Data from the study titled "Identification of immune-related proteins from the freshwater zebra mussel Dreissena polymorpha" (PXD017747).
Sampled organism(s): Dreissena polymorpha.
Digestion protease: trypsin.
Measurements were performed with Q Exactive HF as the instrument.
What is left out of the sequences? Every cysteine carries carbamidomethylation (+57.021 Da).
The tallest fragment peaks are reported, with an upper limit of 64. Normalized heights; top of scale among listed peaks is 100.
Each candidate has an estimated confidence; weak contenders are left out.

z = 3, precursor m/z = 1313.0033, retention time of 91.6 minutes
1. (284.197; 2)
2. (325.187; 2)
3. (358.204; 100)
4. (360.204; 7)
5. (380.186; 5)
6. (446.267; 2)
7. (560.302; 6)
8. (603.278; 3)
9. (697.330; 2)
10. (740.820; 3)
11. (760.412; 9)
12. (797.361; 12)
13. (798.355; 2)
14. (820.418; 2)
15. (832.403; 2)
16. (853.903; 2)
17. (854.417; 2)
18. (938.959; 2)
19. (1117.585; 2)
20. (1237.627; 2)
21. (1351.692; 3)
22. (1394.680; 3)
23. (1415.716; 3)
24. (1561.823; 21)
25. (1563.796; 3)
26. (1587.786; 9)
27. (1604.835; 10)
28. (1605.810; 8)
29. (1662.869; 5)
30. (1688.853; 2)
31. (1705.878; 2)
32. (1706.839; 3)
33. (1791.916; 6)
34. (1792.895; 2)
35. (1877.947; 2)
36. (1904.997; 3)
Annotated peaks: none
Possible identities: not identified